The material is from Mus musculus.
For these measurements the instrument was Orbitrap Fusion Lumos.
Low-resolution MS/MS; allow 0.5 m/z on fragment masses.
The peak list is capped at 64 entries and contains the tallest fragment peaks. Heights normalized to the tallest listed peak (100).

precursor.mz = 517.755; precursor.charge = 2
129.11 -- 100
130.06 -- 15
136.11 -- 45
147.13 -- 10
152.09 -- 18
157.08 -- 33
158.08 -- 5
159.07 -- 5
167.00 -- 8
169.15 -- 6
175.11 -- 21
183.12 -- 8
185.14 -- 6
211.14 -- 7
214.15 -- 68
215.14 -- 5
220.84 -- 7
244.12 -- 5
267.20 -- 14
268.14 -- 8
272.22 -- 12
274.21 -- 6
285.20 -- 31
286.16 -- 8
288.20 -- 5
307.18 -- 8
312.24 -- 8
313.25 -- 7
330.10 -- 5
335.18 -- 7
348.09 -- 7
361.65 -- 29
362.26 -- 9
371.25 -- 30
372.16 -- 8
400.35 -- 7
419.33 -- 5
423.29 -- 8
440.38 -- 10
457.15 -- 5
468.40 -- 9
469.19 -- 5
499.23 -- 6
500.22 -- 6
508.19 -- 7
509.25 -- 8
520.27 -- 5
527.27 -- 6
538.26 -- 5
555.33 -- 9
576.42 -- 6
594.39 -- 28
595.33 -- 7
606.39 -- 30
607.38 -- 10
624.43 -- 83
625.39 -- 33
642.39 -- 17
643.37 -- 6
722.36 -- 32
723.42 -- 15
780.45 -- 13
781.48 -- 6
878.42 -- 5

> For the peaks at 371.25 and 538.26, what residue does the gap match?
The gap is 167.01, which matches serine (S) with phosphorylation, residue mass 167.00.

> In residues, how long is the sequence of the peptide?
It contains 10 residues.

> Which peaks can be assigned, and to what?
175.11 = y1 +R | 274.21 = y2 +V | 371.25 = y3 +P | 538.26 = y4 +S[Phospho] | 722.36 = y6 +PS | 361.65 = y6^2 | 878.42 = y8 +GV | 157.08 = b2 +GV | 214.15 = b3 +G | 520.27 = y4-H2O | 527.27 = y5-H3PO4 | 624.43 = y6-H3PO4 | 780.45 = y8-H3PO4 | 129.11 = a2 | 285.20 = a4 | 440.38 = y4-H3PO4 or y9-H3PO4^2 | 372.16 = y3 M+1 | 781.48 = y8-H3PO4 M+1

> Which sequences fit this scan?
GVGVPSS[Phospho]PVR
Reliability: almost certain

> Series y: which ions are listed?
y1, y2, y3, y4, y6 and y8.

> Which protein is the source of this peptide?
Tau-tubulin kinase 1 (Ttbk1, Q6PCN3), residues 427 to 436.

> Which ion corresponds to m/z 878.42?
The identity of the m/z 878.42 peak is y8: the last 8 residues (GVPSSPVR), charge 1+.

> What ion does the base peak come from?
Peak m/z 129.11 -> a2: the first 2 residues (GV), charge 1+, minus CO.